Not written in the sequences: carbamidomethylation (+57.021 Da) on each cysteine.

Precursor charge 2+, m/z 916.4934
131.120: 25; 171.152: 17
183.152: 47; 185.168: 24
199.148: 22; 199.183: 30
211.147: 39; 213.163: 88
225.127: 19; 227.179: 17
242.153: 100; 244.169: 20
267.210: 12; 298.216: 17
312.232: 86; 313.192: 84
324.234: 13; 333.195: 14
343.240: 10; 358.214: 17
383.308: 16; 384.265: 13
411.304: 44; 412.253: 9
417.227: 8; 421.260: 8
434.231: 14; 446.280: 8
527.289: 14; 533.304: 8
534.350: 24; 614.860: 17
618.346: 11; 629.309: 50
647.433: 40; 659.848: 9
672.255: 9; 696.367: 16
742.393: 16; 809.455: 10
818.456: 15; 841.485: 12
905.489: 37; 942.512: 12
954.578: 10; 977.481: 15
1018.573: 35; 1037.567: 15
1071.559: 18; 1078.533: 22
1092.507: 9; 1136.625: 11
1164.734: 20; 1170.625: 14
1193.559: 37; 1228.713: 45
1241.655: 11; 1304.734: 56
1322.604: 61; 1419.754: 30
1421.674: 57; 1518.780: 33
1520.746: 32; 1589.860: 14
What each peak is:
mz,ion
185.168,a2
213.163,b2
298.216,VVV internal
312.232,b3
333.195,y3
383.308,a4
411.304,b4
446.280,y4
977.481,y9
1078.533,y10
1193.559,y11
1322.604,y12
1421.674,y13
1520.746,y14
Candidates:
1. VLVVVEDTN(-17.03)DFATLSAR (70%)

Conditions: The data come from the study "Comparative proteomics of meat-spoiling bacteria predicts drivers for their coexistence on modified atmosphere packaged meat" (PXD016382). Experimental condition: material: bacterial cells; medium: meat simulation medium; time: exponential growth phase. Digestion was done with trypsin. Spectra were acquired by HCD fragmentation; the instrument was Q Exactive HF-X.